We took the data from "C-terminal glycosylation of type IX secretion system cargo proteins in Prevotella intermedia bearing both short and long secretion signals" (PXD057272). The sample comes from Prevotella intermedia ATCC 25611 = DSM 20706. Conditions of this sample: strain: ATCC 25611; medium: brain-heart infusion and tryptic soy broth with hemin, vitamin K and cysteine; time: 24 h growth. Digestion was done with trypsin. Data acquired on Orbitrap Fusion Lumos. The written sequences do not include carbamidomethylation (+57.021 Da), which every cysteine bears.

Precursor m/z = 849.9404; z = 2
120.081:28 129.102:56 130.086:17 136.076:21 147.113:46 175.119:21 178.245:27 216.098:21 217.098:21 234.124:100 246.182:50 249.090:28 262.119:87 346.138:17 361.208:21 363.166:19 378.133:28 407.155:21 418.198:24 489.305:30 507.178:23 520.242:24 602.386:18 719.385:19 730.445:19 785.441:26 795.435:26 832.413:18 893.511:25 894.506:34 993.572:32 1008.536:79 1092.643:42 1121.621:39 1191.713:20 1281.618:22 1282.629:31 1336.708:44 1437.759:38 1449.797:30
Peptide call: NFTSQIDYQIKDVK
P(correct): 99%
Next best: n/a
Formula: C76H119N19O25
Bonds covered: 11 of 13
Neutral mass: 1697.866 Da
Identified fragments:
120.08  imm F
129.10  y1-H2O
130.09  y1-NH3
136.08  imm Y
147.11  y1
216.10  int SQ
234.12  a2
246.18  y2
262.12  b2
346.14  b3-NH3
361.21  y3
363.17  b3
407.16  int DYQ
489.31  y4
520.24  int QIDY
602.39  y5
719.39  y12^2+
730.45  y6
893.51  y7
1008.54  y8
1121.62  y9
1336.71  y11
1437.76  y12